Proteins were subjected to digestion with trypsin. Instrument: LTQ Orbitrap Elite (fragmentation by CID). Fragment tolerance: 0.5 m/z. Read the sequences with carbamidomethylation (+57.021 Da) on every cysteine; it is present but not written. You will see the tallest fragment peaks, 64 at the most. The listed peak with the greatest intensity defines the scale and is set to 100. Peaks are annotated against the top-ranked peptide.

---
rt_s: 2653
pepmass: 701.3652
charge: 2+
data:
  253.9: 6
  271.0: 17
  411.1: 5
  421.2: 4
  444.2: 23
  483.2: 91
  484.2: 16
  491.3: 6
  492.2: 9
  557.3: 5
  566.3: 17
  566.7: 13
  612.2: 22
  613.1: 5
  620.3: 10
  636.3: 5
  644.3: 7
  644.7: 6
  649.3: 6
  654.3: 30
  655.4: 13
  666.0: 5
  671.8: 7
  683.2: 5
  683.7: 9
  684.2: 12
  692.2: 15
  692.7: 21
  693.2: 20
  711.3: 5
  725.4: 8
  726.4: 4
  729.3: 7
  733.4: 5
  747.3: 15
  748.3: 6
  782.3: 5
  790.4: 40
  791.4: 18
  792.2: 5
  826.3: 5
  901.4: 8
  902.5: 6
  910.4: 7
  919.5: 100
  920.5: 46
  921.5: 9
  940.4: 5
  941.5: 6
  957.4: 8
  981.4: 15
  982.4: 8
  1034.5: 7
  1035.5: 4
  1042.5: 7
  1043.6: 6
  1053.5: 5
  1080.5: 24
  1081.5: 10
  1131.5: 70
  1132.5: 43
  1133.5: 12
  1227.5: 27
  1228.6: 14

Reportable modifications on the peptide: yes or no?
No modifications to list.

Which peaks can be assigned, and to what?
{"253.9": "b3-NH3", "271.0": "b3", "421.2": "y3", "483.2": "b5", "484.2": "b5 13C", "492.2": "y4", "566.3": "y10++", "612.2": "b6", "613.1": "b6 13C", "620.3": "y5", "644.3": "y11++", "692.2": "prec-H2O++", "733.4": "y6", "782.3": "b8", "790.4": "y7", "791.4": "y7 13C", "901.4": "y8-H2O", "910.4": "b9", "919.5": "y8", "920.5": "y8 13C", "981.4": "b10", "982.4": "b10 13C", "1034.5": "y9", "1035.5": "y9 13C", "1080.5": "b11", "1081.5": "b11 13C", "1131.5": "y10", "1132.5": "y10 13C", "1227.5": "b12", "1228.6": "b12 13C"}

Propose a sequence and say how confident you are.
GGRPDEGLQAVFR
P(correct): 99%

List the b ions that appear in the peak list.
b3, b5, b6, b8, b9, b10, b11 and b12.

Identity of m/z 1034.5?
Identity of m/z 1034.5: y9 - the last 9 residues (DEGLQAVFR), charge 1+.

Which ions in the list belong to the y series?
y3, y4, y5, y6, y7, y8, y9, y10 and y11.

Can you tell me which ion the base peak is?
The peak at m/z 919.5 is assigned to y8, which represents the last 8 residues (EGLQAVFR), charge 1+.